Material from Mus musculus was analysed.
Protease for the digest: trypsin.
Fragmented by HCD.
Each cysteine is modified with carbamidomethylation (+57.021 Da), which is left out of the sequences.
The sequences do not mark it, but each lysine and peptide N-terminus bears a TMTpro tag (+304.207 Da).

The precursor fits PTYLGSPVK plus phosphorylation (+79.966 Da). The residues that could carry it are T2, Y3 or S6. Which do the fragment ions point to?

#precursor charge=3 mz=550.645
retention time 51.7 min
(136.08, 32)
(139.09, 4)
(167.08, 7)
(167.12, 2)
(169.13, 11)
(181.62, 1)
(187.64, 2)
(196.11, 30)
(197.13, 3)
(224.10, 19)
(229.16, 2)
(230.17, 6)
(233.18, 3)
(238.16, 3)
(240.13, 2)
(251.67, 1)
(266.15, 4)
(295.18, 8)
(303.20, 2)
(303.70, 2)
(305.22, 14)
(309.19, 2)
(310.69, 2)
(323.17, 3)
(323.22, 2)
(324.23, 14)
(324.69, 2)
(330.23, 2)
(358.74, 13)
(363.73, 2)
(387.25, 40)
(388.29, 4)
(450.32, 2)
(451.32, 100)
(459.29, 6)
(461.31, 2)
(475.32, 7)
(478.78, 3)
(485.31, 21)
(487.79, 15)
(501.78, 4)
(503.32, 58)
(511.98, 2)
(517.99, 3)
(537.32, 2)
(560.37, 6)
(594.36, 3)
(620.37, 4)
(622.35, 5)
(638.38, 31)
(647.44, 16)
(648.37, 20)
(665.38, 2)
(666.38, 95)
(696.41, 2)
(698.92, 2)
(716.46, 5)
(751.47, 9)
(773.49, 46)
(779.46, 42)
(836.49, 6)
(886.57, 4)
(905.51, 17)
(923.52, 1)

The modification is assigned to S6: PTYLGS[Phospho]PVK. Agreement with b3 at 666.38, b4 at 779.46 and b5 at 836.49 is found for S6 but not for Y3. The observation of b2 at 503.32, b3 at 666.38 and b4 at 779.46 is consistent with S6 and inconsistent with T2.

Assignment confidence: high, 99%
Assigned peaks:
136.08 imm Y
169.13 int(PV-28)
197.13 int(PV)
305.22 cleaved tag
324.23 y3^2+
358.74 y4-98^2+
387.25 y5-98^2+
451.32 y1
475.32 a2
485.31 b2-18
503.32 b2
517.99 precursor-98^3+
638.38 a3
647.44 y3
648.37 b3-18
666.38 b3
716.46 y4-98
751.47 a4
773.49 y5-98
779.46 b4
836.49 b5
886.57 y6-98
905.51 b6-98